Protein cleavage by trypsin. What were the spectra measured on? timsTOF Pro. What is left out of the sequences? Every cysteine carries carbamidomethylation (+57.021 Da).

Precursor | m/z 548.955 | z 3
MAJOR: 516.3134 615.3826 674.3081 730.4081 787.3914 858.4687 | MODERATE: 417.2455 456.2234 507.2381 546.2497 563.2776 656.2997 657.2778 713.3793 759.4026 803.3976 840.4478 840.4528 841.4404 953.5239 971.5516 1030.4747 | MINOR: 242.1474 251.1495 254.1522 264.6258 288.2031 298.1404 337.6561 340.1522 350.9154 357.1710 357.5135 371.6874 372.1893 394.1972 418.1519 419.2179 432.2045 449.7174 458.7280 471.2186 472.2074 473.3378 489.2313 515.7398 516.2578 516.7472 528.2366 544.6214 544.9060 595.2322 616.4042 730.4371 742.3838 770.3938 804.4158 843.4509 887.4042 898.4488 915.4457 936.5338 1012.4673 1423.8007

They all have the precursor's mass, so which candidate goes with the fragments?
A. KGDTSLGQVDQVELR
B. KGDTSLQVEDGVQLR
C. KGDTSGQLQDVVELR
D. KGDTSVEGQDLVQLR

C (KGDTSGQLQDVVELR). Count the b and y ions that match: 8 for A, 2 for B, 16 for C and 2 for D.

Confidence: high, 99%
Ion assignments: y2 288.2031; y3 417.2455; y4 516.3134; y5 615.3826; y6 730.4081; y7 858.4687; y8 971.5516; b5 489.2313; b6 546.2497; b7 674.3081; b7^2+ 337.6561; b8 787.3914; b8^2+ 394.1972; b9 915.4457; b10 1030.4747; b10^2+ 515.7398; y6-NH3 713.3793; y7-H2O 840.4528; y7-NH3 841.4404; y8-H2O 953.5239; b5-H2O 471.2186; b5-NH3 472.2074; b6-H2O 528.2366; b6-H2O^2+ 264.6258; b7-H2O 656.2997; b7-NH3 657.2778; b9-NH3^2+ 449.7174; b10-H2O 1012.4673; b10-NH3^2+ 507.2381; a8 759.4026; internal QL 242.1474